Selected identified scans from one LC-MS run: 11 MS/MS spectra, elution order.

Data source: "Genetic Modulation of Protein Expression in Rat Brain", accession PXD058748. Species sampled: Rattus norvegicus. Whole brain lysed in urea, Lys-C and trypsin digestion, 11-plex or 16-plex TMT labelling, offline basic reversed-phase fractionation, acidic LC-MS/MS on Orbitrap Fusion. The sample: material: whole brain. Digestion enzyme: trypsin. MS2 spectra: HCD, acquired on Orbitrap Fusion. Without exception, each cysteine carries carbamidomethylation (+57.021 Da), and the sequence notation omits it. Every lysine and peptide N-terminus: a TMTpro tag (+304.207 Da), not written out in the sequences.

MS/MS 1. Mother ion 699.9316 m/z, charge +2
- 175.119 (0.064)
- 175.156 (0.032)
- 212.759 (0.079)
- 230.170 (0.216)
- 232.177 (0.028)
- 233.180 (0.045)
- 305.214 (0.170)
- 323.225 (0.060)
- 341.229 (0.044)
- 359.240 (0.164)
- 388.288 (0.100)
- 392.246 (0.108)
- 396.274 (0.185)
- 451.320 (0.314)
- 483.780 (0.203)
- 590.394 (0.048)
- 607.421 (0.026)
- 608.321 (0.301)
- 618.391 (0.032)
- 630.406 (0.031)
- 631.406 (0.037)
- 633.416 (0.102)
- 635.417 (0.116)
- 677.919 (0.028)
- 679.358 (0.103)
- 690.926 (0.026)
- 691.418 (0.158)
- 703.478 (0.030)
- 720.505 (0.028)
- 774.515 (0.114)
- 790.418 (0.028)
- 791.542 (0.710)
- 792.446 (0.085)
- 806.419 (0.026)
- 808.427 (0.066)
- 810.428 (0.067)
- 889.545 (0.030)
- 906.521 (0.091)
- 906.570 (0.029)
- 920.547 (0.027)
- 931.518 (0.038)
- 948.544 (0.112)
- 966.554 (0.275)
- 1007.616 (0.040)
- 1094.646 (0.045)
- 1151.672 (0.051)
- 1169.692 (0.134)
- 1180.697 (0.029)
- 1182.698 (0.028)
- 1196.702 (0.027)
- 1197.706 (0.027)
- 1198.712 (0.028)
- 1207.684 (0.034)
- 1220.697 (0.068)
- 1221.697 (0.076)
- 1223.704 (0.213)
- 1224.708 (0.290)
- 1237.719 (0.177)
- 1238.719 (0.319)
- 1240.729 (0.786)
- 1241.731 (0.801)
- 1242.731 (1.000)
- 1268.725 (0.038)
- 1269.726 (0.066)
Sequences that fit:
- STDALRK, 99%
What each peak is:
tag ion	305.214
internal ALR	341.229
b1	392.246
y4++	396.274
y1	451.320
y2-NH3	590.394
y2	607.421
b3	608.321
b4	679.358
prec-H2O++	690.926
prec-NH3++	691.418
y3-NH3	703.478
y3	720.505
y4-NH3	774.515
y4	791.542
b5	792.446
y5-NH3	889.545
y5	906.570
a6	920.547
b6-NH3	931.518
b6	948.544
y6	1007.616

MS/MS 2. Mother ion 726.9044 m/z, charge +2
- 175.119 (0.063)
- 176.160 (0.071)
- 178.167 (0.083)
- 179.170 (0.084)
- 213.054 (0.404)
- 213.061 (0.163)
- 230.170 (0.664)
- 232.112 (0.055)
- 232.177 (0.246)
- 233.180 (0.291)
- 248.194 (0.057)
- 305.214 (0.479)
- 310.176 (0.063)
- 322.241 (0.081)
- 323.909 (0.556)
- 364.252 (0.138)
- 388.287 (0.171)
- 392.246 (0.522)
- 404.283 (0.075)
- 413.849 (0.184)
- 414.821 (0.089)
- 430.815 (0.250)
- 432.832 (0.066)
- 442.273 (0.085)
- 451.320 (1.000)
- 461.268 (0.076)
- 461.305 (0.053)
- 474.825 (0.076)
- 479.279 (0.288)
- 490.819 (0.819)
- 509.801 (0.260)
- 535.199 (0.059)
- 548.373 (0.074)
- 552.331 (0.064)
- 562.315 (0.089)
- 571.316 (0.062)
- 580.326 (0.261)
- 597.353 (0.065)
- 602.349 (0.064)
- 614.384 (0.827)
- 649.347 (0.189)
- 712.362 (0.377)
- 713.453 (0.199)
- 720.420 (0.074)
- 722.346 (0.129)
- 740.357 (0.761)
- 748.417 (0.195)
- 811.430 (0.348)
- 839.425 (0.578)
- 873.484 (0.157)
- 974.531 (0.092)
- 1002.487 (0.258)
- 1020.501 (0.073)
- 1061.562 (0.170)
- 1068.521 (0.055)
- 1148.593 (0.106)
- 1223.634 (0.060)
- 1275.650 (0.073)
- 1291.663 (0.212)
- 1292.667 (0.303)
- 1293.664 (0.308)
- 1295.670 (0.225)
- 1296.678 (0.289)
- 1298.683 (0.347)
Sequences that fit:
- SSTCVYK, 99%
What each peak is:
tag ion	305.214
a1	364.252
b1	392.246
y1	451.320
b2-H2O	461.268
b2	479.279
a3	552.331
b3-H2O	562.315
b3	580.326
y2-NH3	597.353
y2	614.384
a4	712.362
y3	713.453
b4-H2O	722.346
b4	740.357
a5	811.430
b5	839.425
y4	873.484
y5	974.531
b6	1002.487
y6	1061.562

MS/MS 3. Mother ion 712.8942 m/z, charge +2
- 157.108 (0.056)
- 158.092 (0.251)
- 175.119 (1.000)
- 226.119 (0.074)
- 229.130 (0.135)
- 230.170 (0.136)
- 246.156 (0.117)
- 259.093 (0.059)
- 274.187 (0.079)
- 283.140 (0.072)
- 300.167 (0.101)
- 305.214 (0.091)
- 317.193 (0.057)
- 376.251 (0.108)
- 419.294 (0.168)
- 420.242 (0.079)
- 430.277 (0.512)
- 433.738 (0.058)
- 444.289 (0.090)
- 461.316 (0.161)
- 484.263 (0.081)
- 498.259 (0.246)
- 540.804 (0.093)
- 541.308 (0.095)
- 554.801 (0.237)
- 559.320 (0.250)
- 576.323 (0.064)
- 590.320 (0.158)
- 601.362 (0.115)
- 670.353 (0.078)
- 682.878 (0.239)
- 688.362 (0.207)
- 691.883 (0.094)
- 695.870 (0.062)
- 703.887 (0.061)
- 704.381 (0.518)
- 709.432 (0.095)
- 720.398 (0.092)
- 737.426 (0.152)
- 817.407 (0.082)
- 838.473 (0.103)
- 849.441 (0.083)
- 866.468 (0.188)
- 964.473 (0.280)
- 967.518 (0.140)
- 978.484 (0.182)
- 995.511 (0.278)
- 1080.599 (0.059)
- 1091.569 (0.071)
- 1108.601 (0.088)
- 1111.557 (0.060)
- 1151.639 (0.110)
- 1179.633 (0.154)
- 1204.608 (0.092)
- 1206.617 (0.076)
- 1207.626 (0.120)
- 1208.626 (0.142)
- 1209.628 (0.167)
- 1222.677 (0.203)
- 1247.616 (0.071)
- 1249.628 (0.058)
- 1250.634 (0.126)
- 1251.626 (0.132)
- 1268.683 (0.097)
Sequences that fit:
- RFEEELAAR, 99%
What each peak is:
y1-H2O	157.108
y1-NH3	158.092
y1	175.119
y2-NH3	229.130
y2	246.156
internal EE	259.093
y3-NH3	300.167
tag ion	305.214
y3	317.193
y4	430.277
b4++	433.738
b1	461.316
b5++	498.259
y5-H2O	541.308
b6++	554.801
y5	559.320
b7++	590.320
y6-H2O	670.353
y6	688.362
prec-H2O++	703.887
prec-NH3++	704.381
a3	709.432
b3-NH3	720.398
b3	737.426
y7	817.407
a4	838.473
b4-NH3	849.441
b4	866.468
y8	964.473
a5	967.518
b5-NH3	978.484
b5	995.511
a6	1080.599
b6-NH3	1091.569
b6	1108.601
a7	1151.639
b7	1179.633

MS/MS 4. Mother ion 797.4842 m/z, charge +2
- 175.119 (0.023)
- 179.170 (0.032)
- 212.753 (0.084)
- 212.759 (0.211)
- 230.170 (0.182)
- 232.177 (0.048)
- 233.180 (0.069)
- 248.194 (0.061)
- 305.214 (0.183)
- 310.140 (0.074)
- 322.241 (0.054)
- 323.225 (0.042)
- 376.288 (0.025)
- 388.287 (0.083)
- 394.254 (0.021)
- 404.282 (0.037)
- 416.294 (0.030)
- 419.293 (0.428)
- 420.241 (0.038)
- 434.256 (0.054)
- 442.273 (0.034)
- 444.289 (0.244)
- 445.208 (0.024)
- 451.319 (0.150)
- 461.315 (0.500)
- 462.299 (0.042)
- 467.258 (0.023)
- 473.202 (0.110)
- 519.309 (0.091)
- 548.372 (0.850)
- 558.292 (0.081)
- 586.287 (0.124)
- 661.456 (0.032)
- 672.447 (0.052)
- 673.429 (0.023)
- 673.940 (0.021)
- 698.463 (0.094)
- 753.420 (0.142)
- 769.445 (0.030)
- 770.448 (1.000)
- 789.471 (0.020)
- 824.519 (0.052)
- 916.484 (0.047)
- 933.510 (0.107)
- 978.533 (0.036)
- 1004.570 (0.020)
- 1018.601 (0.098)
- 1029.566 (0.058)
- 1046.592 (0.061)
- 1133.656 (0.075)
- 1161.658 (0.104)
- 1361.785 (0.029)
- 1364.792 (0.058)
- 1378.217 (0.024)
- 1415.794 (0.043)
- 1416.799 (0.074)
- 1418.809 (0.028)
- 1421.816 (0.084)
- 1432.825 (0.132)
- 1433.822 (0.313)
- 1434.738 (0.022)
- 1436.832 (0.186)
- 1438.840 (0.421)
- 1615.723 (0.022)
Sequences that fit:
- RPPDYIPK, 95%
What each peak is:
tag ion	305.214
internal PPD	310.140
y1	451.319
b1	461.315
b5++	467.258
internal PPDY	473.202
y2	548.372
internal PPDYI	586.287
y3	661.456
b4-NH3	753.420
b4	770.448
y4	824.519
b5-NH3	916.484
b5	933.510
a6	1018.601
b6-NH3	1029.566
b6	1046.592
y7	1133.656

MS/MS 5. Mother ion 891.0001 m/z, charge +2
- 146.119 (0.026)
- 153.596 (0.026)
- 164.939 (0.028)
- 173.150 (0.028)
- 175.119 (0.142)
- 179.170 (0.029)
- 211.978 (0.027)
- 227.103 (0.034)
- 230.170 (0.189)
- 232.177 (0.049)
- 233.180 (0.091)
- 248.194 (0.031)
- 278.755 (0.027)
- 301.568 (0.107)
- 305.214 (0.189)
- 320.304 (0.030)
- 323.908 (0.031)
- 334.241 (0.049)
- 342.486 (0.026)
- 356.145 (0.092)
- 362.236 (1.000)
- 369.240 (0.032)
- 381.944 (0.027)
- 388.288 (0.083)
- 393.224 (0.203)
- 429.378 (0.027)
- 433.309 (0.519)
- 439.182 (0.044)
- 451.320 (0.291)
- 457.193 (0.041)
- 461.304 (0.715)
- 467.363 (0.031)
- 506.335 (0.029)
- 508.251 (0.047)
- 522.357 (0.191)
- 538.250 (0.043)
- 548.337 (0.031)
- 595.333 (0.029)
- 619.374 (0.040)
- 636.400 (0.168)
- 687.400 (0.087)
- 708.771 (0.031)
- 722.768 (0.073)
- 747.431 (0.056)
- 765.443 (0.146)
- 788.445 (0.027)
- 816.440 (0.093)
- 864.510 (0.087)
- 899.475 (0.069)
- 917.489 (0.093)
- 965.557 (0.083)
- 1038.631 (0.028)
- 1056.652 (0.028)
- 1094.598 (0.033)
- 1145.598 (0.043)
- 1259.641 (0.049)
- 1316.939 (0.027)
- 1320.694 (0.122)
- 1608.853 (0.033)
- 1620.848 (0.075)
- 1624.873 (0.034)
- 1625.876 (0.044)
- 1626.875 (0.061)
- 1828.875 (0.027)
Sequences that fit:
- GVPEETVENAK, 99%
What each peak is:
internal PE	227.103
tag ion	305.214
a1	334.241
internal PEE	356.145
b1	362.236
a2	433.309
y1	451.320
internal PEET	457.193
b2	461.304
y2	522.357
y3-NH3	619.374
y3	636.400
b4	687.400
y4-H2O	747.431
y4	765.443
a5	788.445
b5	816.440
y5	864.510
b6-H2O	899.475
b6	917.489
y6	965.557
y7	1094.598
b8	1145.598
b9	1259.641
y9	1320.694

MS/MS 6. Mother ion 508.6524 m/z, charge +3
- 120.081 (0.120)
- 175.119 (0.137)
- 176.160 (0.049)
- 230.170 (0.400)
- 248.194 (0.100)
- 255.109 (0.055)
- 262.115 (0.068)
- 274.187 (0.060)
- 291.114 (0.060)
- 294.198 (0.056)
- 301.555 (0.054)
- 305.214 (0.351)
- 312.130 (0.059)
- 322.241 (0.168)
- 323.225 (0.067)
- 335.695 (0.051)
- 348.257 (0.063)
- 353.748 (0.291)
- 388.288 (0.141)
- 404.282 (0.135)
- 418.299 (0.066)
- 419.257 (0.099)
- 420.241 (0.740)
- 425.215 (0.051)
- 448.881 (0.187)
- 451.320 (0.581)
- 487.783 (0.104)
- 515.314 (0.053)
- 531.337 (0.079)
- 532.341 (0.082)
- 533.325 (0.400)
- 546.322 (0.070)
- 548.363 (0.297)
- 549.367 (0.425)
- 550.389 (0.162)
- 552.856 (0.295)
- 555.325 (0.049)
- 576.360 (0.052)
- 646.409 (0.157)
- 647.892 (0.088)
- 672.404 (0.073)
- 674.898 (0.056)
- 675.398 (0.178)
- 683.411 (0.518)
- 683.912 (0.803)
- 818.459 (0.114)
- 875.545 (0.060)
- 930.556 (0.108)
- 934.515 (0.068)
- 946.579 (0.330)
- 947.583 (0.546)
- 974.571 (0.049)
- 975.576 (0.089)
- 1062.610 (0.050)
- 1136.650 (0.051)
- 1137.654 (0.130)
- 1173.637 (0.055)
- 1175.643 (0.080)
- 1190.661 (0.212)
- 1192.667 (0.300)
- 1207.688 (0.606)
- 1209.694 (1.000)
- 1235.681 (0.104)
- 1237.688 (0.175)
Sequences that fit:
- DILGDRVK, 99%
What each peak is:
tag ion	305.214
y3++	353.748
b1	420.241
y1	451.320
b6++	487.783
b2-H2O	515.314
b2	533.325
y2	550.389
y7++	552.856
b3	646.409
b5	818.459

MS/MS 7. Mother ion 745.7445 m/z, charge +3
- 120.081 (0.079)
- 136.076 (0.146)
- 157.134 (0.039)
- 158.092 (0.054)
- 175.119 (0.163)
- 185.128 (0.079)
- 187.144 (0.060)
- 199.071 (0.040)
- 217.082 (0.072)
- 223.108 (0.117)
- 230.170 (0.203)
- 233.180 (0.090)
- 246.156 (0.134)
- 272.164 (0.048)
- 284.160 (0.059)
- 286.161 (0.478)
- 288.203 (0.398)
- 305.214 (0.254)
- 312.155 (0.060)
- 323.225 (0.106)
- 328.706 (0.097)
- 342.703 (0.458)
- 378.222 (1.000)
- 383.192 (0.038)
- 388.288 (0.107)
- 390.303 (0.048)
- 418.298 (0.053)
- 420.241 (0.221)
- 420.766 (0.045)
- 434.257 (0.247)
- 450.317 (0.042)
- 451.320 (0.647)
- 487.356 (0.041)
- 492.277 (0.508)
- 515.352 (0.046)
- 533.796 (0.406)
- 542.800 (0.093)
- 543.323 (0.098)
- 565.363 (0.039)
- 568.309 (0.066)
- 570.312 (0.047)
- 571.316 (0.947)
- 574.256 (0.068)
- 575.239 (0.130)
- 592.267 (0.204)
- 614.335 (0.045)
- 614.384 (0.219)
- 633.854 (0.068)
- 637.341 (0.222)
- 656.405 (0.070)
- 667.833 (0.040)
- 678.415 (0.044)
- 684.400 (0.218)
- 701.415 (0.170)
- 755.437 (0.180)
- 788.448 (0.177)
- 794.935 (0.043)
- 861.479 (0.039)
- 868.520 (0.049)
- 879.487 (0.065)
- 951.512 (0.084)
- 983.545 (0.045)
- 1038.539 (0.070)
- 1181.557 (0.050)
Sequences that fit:
- EHIALDTLSYSSYK, 99%
What each peak is:
immonium Y	136.076
internal IA-CO	157.134
internal IA	185.128
internal DT-H2O	199.071
internal DT	217.082
b2++	286.161
tag ion	305.214
b3++	342.703
b4++	378.222
b1	434.257
y1	451.320
b6++	492.277
b7-H2O++	533.796
b7++	542.800
a2	543.323
b2	571.316
y2	614.384
b9-H2O++	633.854
a3	656.405
b3	684.400
y3	701.415
b4	755.437
y4	788.448
b5	868.520
y5	951.512
b6	983.545
y6	1038.539

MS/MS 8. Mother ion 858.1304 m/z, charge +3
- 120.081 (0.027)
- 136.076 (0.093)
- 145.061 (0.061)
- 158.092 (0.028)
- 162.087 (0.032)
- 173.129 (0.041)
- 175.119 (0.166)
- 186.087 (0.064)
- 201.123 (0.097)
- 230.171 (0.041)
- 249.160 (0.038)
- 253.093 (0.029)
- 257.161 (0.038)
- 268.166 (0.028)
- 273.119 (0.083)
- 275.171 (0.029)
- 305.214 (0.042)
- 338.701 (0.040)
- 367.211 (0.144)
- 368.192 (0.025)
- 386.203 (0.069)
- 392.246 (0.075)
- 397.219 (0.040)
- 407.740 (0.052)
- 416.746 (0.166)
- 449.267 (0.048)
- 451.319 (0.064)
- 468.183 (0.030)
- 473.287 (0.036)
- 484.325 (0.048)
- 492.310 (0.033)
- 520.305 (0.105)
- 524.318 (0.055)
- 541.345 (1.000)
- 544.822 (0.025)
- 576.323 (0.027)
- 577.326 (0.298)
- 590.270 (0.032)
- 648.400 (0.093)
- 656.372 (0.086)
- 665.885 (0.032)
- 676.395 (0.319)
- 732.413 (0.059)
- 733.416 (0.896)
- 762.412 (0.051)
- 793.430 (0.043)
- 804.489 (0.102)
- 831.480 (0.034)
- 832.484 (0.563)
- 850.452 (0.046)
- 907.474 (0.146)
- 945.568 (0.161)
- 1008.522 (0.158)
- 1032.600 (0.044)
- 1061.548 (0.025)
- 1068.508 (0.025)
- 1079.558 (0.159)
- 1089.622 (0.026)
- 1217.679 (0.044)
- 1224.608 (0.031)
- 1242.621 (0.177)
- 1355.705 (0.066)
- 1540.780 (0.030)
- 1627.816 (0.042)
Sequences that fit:
- SGAGVGVLSGQLYATGGHDGPLVR, 99%
What each peak is:
immonium Y	136.076
internal SG	145.061
y1-NH3	158.092
internal LS-CO	173.129
y1	175.119
internal GQ	186.087
internal LS	201.123
internal HD	253.093
y2-NH3	257.161
internal GPL	268.166
internal SGQ	273.119
tag ion	305.214
internal LSGQ	386.203
b1	392.246
y7++	397.219
b2	449.267
y4	484.325
a3	492.310
b3	520.305
y5-NH3	524.318
y5	541.345
b4	577.326
a5	648.400
y6	656.372
b5	676.395
b6	733.416
y7	793.430
a7	804.489
b7	832.484
y8	850.452
y9	907.474
b8	945.568
y10	1008.522
b9	1032.600
y11-H2O	1061.548
y11	1079.558
b10	1089.622
b11	1217.679
y12-H2O	1224.608
y12	1242.621
y13	1355.705
y15	1540.780
y16	1627.816

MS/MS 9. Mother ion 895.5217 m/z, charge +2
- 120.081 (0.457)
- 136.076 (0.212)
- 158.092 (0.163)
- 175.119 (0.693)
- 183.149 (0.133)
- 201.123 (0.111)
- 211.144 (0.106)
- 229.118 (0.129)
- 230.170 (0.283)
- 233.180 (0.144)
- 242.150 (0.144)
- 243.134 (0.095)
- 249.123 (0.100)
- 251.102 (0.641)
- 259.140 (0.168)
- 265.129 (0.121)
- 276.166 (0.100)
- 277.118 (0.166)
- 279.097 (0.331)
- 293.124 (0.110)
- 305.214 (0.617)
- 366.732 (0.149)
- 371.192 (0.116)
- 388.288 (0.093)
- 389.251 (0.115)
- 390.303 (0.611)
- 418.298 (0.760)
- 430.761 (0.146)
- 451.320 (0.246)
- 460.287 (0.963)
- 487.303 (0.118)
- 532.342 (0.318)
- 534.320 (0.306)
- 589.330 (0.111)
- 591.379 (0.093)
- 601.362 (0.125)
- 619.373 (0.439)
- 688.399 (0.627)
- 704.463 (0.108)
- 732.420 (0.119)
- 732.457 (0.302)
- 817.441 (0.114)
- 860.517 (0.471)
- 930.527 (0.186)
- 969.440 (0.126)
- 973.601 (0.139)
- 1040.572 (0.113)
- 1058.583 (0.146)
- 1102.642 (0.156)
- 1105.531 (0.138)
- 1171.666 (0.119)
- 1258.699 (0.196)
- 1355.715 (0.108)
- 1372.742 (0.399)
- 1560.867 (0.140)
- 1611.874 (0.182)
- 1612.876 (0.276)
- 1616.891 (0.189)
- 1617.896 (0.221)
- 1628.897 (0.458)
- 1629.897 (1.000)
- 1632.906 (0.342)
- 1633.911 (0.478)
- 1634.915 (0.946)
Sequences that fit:
- INSLQLEVEALTR, 99%
What each peak is:
y1-NH3	158.092
y1	175.119
internal SL	201.123
internal EV	229.118
internal LQ	242.150
internal LE	243.134
y2-NH3	259.140
y2	276.166
tag ion	305.214
internal QLE	371.192
y3	389.251
a1	390.303
b1	418.298
y4	460.287
b2	532.342
y5	589.330
a3	591.379
b3-H2O	601.362
b3	619.373
y6	688.399
a4	704.463
b4	732.457
y7	817.441
b5	860.517
y8	930.527
b6	973.601
y9-H2O	1040.572
y9	1058.583
b7	1102.642
y10	1171.666
y11	1258.699
y12-NH3	1355.715
y12	1372.742

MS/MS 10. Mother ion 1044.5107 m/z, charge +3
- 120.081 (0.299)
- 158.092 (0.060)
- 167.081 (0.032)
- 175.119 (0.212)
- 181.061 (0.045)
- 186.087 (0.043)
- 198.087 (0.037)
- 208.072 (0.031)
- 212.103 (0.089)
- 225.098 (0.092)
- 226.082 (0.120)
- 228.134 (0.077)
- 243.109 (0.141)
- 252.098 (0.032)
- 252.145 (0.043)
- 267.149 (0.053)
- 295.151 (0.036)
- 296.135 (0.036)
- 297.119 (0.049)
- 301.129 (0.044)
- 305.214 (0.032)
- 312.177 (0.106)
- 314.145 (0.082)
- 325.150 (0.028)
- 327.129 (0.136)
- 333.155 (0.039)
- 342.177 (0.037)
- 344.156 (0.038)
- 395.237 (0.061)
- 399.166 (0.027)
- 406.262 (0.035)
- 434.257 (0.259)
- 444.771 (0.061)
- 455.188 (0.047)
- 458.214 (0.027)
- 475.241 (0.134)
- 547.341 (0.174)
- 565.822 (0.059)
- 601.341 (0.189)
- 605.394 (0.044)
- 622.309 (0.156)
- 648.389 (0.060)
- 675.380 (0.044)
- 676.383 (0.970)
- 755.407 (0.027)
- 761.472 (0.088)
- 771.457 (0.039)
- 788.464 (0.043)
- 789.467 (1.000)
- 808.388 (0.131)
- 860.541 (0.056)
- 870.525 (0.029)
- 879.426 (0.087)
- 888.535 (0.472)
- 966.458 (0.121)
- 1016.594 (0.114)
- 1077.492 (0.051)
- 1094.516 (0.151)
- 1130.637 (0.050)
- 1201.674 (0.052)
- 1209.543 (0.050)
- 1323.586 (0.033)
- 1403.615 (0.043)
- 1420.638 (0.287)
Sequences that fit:
- ELELVQNAFFTDPNDQSAWFYHR, 99%
What each peak is:
immonium F	120.081
y1-NH3	158.092
y1	175.119
internal NA	186.087
internal PN	212.103
internal VQ	228.134
internal QN	243.109
y2-NH3	295.151
internal YH	301.129
tag ion	305.214
y2	312.177
internal QNA	314.145
internal DPN	327.129
internal NAF	333.155
internal VQN	342.177
a1	406.262
b1	434.257
internal PNDQ	455.188
y3-NH3	458.214
y3	475.241
b2	547.341
y4	622.309
a3	648.389
b3	676.383
a4	761.472
b4-H2O	771.457
b4	789.467
y5	808.388
a5	860.541
b5-H2O	870.525
y6	879.426
b5	888.535
y7	966.458
b6	1016.594
y8-NH3	1077.492
y8	1094.516
b7	1130.637
b8	1201.674
y9	1209.543
y10	1323.586
y11-NH3	1403.615
y11	1420.638

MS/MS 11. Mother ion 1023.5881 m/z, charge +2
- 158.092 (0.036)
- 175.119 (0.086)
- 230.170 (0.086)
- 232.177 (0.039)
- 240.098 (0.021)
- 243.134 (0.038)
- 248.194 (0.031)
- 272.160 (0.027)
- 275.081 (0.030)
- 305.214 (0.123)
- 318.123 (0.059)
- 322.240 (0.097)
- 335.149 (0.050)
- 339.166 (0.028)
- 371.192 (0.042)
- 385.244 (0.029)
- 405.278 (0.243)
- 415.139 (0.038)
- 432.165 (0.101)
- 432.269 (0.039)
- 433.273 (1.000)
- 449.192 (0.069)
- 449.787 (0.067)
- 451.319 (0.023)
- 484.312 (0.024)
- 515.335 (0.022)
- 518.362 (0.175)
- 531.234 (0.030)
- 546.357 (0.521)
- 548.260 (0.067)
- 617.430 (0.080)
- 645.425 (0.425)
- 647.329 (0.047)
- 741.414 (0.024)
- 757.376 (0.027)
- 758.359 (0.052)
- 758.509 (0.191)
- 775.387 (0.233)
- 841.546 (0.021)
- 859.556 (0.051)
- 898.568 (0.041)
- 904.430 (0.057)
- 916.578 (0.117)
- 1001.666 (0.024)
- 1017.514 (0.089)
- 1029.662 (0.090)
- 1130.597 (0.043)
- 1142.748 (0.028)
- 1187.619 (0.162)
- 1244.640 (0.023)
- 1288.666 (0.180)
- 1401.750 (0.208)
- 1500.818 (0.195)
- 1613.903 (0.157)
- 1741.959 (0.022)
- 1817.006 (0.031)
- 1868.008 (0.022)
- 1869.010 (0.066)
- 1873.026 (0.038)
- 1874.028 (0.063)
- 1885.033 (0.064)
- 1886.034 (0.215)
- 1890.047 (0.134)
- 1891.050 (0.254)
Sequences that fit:
- QIVLTGILEQVVNCR, 99%
What each peak is:
y1-NH3	158.092
y1	175.119
internal LE	243.134
internal LTG	272.160
internal NC	275.081
tag ion	305.214
y2-NH3	318.123
y2	335.149
internal LEQ	371.192
internal LTGI	385.244
a1	405.278
y3-NH3	432.165
b1	433.273
y3	449.192
a2	518.362
y4-NH3	531.234
b2	546.357
y4	548.260
a3	617.430
b3	645.425
y5	647.329
y6-NH3	758.359
b4	758.509
y6	775.387
b5-H2O	841.546
b5	859.556
b6-H2O	898.568
y7	904.430
b6	916.578
a7	1001.666
y8	1017.514
b7	1029.662
y9	1130.597
b8	1142.748
y10	1187.619
y11	1288.666
y12	1401.750
y13	1500.818
y14	1613.903